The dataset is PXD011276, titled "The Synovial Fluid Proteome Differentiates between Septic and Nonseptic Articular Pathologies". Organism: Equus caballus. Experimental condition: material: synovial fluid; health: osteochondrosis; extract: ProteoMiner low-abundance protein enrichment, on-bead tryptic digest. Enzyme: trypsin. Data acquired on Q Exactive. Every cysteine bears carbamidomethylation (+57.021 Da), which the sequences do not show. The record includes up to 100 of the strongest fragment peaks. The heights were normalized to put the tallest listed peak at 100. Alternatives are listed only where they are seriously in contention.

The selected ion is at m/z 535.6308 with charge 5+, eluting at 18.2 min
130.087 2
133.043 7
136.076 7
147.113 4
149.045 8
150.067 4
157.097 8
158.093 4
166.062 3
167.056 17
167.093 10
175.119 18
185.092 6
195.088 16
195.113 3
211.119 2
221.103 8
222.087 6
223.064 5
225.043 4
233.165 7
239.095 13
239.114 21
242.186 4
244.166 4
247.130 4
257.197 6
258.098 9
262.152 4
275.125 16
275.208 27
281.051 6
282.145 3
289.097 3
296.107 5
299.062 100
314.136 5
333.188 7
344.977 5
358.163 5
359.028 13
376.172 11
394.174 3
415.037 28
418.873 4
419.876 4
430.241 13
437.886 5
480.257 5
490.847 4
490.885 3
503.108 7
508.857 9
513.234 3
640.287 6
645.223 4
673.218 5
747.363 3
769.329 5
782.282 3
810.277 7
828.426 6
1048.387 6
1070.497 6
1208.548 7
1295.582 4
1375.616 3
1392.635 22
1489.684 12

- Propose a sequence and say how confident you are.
  THHHSCCQHPPSPARDECFASR
Est. probability: 99%

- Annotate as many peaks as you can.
  175.119: y1
262.152: y2
333.188: y3
480.257: y4
640.287: y5
769.329: y6
1208.548: y10
1295.582: y11
1392.635: y12
1489.684: y13
239.114: b2
376.172: b3
513.234: b4
1048.387: b8
158.093: y1-NH3
1375.616: y12-NH3
221.103: b2-H2O
358.163: b3-H2O
211.119: a2
282.145: PPS internal
133.043: immonium C(cam)